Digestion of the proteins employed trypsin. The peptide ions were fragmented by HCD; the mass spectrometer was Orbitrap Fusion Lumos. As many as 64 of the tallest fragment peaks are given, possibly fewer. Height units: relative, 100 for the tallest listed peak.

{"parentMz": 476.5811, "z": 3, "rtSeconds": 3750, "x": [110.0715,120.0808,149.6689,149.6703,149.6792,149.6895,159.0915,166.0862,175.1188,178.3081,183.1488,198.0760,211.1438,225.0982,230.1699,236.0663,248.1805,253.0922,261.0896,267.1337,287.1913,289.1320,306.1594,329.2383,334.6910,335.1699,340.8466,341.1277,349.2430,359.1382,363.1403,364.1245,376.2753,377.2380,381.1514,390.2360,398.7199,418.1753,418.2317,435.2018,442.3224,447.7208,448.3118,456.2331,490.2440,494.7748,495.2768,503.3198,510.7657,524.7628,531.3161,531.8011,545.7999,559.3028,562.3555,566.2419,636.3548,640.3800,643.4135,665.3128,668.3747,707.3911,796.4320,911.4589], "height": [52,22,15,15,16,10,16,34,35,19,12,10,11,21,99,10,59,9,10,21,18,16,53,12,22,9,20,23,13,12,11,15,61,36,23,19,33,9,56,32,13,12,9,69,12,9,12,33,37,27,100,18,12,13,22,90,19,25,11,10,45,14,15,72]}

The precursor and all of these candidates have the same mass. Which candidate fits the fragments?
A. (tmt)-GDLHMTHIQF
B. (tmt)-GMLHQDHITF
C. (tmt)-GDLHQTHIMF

B, sequence (tmt)-GMLHQDHITF.

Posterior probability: 0.99
What each peak is: {"166.0862": "y1", "267.1337": "y2", "287.1913": "b1", "418.2317": "b2", "531.3161": "b3", "668.3747": "b4", "334.6910": "b4 2+", "796.4320": "b5", "398.7199": "b5 2+", "911.4589": "b6", "456.2331": "b6 2+", "524.7628": "b7 2+", "447.7208": "b6-NH3 2+", "390.2360": "a2", "503.3198": "a3", "640.3800": "a4", "381.1514": "int. HQD", "110.0715": "imm(H)", "120.0808": "imm(F)", "230.1699": "tag ion"}